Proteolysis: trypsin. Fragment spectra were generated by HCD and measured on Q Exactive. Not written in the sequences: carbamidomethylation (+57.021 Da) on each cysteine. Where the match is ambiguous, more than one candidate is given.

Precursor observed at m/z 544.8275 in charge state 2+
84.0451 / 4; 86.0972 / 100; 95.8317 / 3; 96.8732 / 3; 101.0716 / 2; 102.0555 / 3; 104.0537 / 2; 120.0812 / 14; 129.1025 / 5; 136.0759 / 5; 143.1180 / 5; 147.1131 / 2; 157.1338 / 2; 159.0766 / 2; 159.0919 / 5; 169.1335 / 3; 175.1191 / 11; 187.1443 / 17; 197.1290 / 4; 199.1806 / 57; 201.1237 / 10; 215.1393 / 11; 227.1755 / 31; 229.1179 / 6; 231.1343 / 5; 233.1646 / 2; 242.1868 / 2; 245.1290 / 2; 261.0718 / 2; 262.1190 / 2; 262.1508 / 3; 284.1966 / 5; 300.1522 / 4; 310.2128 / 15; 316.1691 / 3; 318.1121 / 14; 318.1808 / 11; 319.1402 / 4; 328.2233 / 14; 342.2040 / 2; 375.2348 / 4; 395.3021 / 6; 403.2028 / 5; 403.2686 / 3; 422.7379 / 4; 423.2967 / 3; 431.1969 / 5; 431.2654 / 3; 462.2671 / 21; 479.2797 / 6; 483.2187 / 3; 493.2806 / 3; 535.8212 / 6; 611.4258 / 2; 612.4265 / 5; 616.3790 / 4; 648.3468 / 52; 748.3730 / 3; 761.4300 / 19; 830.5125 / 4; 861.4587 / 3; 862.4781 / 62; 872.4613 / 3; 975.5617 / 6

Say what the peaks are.
y1 175.1191 | y2 262.1508 | y3 375.2348 | y4 462.2671 | y5 648.3468 | y6 761.4300 | y7 862.4781 | y8 975.5617 | b2 227.1755 | b3 328.2233 | y7-18^2 422.7379 | y8-18^2 479.2797 | b3-18 310.2128 | b4-18 423.2967 | a2 199.1806 | p-18^2 535.8212 | internal-LT-28 187.1443 | internal-LT-18 197.1290 | internal-SL 201.1237 | internal-LT 215.1393 | Imm-L/I 86.0972 | Imm-W 159.0919

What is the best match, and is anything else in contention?
1. LLTLWSLSR, probability 99%

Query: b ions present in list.
b2 and b3.

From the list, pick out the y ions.
y1, y2, y3, y4, y5, y6, y7 and y8.

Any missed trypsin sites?
Zero.